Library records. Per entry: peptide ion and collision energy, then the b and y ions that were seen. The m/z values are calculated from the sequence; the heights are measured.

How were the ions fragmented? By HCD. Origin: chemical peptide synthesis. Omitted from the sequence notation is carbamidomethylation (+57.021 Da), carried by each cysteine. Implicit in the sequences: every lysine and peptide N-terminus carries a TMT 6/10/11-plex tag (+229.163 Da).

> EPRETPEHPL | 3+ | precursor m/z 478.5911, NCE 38
```text
[229.155, 999] "y2"
[296.658, 10] "y5++"
[306.687, 20] "b3++"
[359.213, 260] "b1"
[366.214, 10] "y3"
[371.208, 20] "b4++"
[421.732, 70] "b5++"
[456.266, 20] "b2"
[470.258, 20] "b6++"
[534.780, 939] "b7++"
[538.280, 30] "y9++"
[592.309, 10] "y5"
[603.309, 410] "b8++"
[842.457, 10] "b5"
[1068.552, 150] "b7"
```

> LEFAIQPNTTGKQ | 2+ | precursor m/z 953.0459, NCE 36
```text
[147.076, 10] "y1"
[343.254, 360] "b1"
[472.297, 679] "b2"
[487.777, 10] "y7++"
[504.334, 130] "y2"
[561.356, 330] "y3"
[619.365, 569] "b3"
[662.403, 360] "y4"
[690.402, 969] "b4"
[763.451, 120] "y5"
[803.486, 599] "b5"
[877.494, 90] "y6"
[880.011, 60] "b12++"
[931.545, 539] "b6"
[974.547, 999] "y7"
[1102.605, 90] "y8"
[1215.689, 70] "y9"
[1286.727, 50] "y10"
[1433.795, 40] "y11"
```

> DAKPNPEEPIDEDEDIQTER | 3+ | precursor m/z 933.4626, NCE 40
```text
[175.119, 569] "y1"
[304.162, 100] "y2"
[345.197, 579] "b1"
[387.250, 460] "b3++"
[405.209, 130] "y3"
[416.234, 310] "b2"
[435.776, 70] "b4++"
[492.798, 999] "b5++"
[533.268, 130] "y4"
[541.324, 130] "b6++"
[605.845, 559] "b7++"
[646.352, 989] "y5"
[670.367, 310] "b8++"
[718.893, 90] "b9++"
[761.379, 160] "y6"
[773.492, 320] "b3"
[832.948, 30] "b11++"
[870.545, 20] "b4"
[890.421, 350] "y7"
[954.983, 10] "b13++"
[984.588, 180] "b5"
[1005.448, 130] "y8"
[1077.018, 20] "b15++"
[1134.491, 230] "y9"
[1210.683, 30] "b7"
[1249.518, 160] "y10"
[1339.726, 20] "b8"
[1362.602, 50] "y11"
[1459.655, 190] "y12"
[1588.697, 20] "y13"
[1814.793, 10] "y15"
```

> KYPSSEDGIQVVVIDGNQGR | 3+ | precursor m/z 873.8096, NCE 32
```text
[175.119, 39] "y1"
[294.218, 20] "b1++"
[375.749, 20] "b2++"
[467.792, 20] "b4++"
[511.308, 39] "b5++"
[531.263, 431] "y5"
[575.829, 98] "b6++"
[587.428, 39] "b1"
[633.343, 470] "b7++"
[646.290, 157] "y6"
[661.853, 431] "b8++"
[718.395, 392] "b9++"
[750.491, 59] "b2"
[759.374, 235] "y7"
[782.425, 999] "b10++"
[831.959, 470] "b11++"
[858.443, 372] "y8"
[881.493, 255] "b12++"
[931.027, 59] "b13++"
[957.511, 333] "y9"
[1045.083, 39] "b15++"
[1056.580, 176] "y10"
[1184.638, 118] "y11"
[1322.699, 39] "b8"
[1354.744, 39] "y13"
[1435.783, 39] "b9"
```

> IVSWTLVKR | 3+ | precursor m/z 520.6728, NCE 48
```text
[175.119, 999] "y1"
[266.692, 30] "y2++"
[316.226, 40] "y3++"
[343.254, 909] "b1"
[372.768, 50] "y4++"
[423.292, 50] "y5++"
[442.323, 599] "b2"
[529.355, 709] "b3"
[532.377, 60] "y2"
[559.848, 130] "y7++"
[609.382, 170] "y8++"
[631.445, 50] "y3"
[715.434, 170] "b4"
[744.529, 60] "y4"
[816.482, 220] "b5"
[845.577, 110] "y5"
[929.566, 60] "b6"
[1028.634, 20] "b7"
[1031.656, 50] "y6"
[1118.688, 120] "y7"
[1217.757, 70] "y8"
```